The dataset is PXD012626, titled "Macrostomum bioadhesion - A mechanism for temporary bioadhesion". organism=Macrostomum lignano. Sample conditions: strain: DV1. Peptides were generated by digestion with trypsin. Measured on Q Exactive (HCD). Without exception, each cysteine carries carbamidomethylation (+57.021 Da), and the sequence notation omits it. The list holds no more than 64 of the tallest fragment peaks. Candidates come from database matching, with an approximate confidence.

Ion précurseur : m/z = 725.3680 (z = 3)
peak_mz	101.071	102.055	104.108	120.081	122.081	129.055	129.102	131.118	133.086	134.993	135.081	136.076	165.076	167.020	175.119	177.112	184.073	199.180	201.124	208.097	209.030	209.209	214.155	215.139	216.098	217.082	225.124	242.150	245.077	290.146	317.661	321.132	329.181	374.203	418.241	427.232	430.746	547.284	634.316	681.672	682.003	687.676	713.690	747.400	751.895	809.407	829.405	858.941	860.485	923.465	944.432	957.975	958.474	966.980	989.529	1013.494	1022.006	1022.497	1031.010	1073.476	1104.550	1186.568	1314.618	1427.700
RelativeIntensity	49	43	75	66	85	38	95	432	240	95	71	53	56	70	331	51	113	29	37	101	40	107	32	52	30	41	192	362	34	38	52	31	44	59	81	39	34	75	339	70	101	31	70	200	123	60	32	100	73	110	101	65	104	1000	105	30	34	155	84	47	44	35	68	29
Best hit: LQSEVDRLEDELLSEKDR
Estimated probability: 99%
Other contenders: none
Modified residues: none
Precursor mass error: -1.9 ppm
Share of listed intensity explained: 64%
Neutral mass: 2173.082 Da
Order taken from the database: R7-E9
Ion assignments: 175.119 -> y1; 290.146 -> y2; 418.241 -> y3; 547.284 -> y4; 634.316 -> y5; 317.661 -> y5(2+); 747.400 -> y6; 374.203 -> y6(2+); 860.485 -> y7; 430.746 -> y7(2+); 989.529 -> y8; 1104.550 -> y9; 751.895 -> y12(2+); 809.407 -> y13(2+); 858.941 -> y14(2+); 923.465 -> y15(2+); 966.980 -> y16(2+); 1031.010 -> y17(2+); 687.676 -> y17(3+); 242.150 -> b2; 329.181 -> b3; 1314.618 -> b11; 1427.700 -> b12; 957.975 -> y16-18(2+); 958.474 -> y16-17(2+); 1022.006 -> y17-18(2+); 1022.497 -> y17-17(2+); 225.124 -> b2-17; 214.155 -> a2; 201.124 -> int(LS); 216.098 -> int(QS); 217.082 -> int(SE); 245.077 -> int(ED); 101.071 -> imm(Q); 102.055 -> imm(E)